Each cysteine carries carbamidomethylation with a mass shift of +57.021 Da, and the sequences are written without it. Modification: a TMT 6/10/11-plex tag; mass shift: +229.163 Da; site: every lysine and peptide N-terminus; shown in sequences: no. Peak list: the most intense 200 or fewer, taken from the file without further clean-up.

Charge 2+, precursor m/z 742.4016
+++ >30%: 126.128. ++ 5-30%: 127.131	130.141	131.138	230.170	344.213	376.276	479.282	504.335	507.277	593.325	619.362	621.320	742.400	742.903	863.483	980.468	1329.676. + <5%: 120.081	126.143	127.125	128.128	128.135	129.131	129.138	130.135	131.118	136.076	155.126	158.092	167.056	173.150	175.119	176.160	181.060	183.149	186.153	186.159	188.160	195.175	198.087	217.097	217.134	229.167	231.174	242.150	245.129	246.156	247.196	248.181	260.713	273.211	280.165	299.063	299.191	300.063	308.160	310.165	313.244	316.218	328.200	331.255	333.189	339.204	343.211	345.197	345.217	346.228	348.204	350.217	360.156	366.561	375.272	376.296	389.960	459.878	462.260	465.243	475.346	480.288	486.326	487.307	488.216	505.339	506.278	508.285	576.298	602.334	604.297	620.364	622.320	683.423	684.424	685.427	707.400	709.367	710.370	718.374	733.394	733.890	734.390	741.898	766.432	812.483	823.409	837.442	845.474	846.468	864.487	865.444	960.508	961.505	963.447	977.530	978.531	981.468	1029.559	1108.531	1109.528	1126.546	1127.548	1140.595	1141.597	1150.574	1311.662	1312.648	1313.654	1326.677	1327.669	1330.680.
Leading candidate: NYNPFDQK
Match confidence: near certain, 99%
Mods: only the fixed ones
Formula: C62[13C]8H104N14[15N]2O19
Precursor error: +0.9 ppm
Backbone bonds with an ion: 7 of 7
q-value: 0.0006
Source protein: Olfactomedin-4 (OLFM4, Q6UX06)
Protein positions: 482-489
Protein's organism: Homo sapiens
Measured neutral mass: 1482.789 Da
Fragment assignments: [(126.13, "reporter ion"), (230.17, "intact tag"), (504.34, "y2"), (344.21, "b1"), (621.32, "b3"), (742.40, "precursor(2+)"), (863.48, "y5"), (980.47, "b6"), (742.90, "precursor(2+) M+1"), (479.28, "a2"), (130.14, "reporter ion"), (507.28, "b2"), (376.28, "y1"), (593.33, "a3"), (619.36, "y3"), (131.14, "reporter ion"), (127.13, "reporter ion"), (316.22, "a1"), (487.31, "y2-NH3"), (864.49, "y5 M+1"), (130.14, "reporter ion"), (733.89, "precursor-NH3(2+)"), (622.32, "b3 M+1"), (981.47, "b6 M+1"), (734.39, "precursor-NH3(2+) M+1"), (977.53, "y6"), (963.45, "b6-NH3"), (129.14, "reporter ion"), (129.13, "reporter ion"), (766.43, "y4"), (1140.60, "y7"), (505.34, "y2 M+1"), (128.14, "reporter ion"), (127.13, "reporter ion"), (1108.53, "b7"), (486.33, "y2-H2O"), (837.44, "a5"), (488.22, "int. PFDQ"), (128.13, "reporter ion"), (978.53, "y6 M+1"), (718.37, "b4"), (845.47, "y5-H2O"), (345.22, "b1 M+1"), (480.29, "a2 M+1"), (733.39, "precursor-H2O(2+)"), (620.36, "y3 M+1"), (960.51, "y6-NH3"), (961.51, "y6-NH3 M+1"), (1109.53, "b7 M+1"), (865.44, "b5"), (231.17, "intact tag M+1"), (508.29, "b2 M+1"), (360.16, "int. PFD"), (120.08, "F immonium"), (1141.60, "y7 M+1"), (602.33, "y3-NH3"), (217.13, "int. PF-CO"), (136.08, "Y immonium"), (604.30, "b3-NH3"), (245.13, "int. PF")]

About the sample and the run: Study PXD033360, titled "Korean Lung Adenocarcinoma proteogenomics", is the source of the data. The sample material stems from Homo sapiens. The sample: material: lung tissue; clinical group: never-smoker lung adenocarcinoma without EGFR or ALK alteration; extract: tryptic peptides, high-pH reversed-phase fraction, global proteome; fraction: 4. Protein digestion was performed with trypsin. Peptides were fragmented with HCD and the spectra were recorded on Q Exactive.